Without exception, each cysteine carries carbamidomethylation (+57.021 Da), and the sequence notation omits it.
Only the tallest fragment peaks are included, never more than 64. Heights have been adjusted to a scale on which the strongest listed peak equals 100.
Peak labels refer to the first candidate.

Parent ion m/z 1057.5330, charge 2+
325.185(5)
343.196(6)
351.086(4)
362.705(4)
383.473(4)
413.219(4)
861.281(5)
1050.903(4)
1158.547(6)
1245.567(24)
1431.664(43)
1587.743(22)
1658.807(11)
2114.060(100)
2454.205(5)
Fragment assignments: b4-H2O = 325.19, b4 = 343.20, y9 = 1158.55, y10 = 1245.57, y11 = 1431.66, y13 = 1587.74, y14 = 1658.81, prec = 2114.06
Suggested sequence: IAGTLAGVWSGFFHNYAFR
Assignment confidence: good, 90%
Mods: none | Formula: C102H140N26O24 | Mass error: -0.9 ppm | Matched intensity: 88% | Backbone bonds with an ion: 6 of 18 | From protein: Putative alanine dehydrogenase (ald, A0A060HIJ3) | Protein positions: 139-157 | Order not fixed by the main ion series: I1-T4, G7-V8, G11-R19

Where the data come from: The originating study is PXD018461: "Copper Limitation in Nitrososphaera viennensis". The sample material stems from Nitrososphaera viennensis EN76. Conditions of this sample: strain: EN76; material: cells; treatment: copper limitation (TETA chelator); time: 13 days; extract: TRIzol protein extract. Cleaved with trypsin. The peptides were measured on Q Exactive Plus. Charge deconvolution was applied to those fragments whose charge was readable.